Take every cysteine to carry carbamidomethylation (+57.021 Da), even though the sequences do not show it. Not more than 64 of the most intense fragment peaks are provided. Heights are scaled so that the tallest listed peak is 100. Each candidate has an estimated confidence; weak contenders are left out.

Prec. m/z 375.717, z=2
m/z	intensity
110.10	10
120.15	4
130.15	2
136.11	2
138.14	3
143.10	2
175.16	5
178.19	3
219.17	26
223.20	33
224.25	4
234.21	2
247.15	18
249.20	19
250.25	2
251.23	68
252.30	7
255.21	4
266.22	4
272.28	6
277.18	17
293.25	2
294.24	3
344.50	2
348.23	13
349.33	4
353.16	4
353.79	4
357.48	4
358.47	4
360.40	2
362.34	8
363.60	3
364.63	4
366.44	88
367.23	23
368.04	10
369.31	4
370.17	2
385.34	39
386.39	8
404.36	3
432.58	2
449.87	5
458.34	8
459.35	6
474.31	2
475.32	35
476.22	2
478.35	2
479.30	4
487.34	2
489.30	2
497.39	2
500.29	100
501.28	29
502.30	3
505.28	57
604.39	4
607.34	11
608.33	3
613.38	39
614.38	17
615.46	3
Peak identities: y1 +R 175.16, y2 +P 272.28, y3 +L 385.34, b5 479.30, y2-NH3 255.21, b4-H2O 348.23, y3 M+1 386.39
Putative peptide: NPPGLPR
Confidence: 0.60
Alternatives: NPLGPPR (0.05)
More than one sequence is compatible with the scan.
Neutral mass: 749.419 Da

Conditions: Derived from Magallana gigas. Sample details: material: gill mitochondria; extract: phosphoprotein-enriched mitochondrial proteins. Proteins were digested with trypsin. Fragment m/z values are accurate only to about 0.5.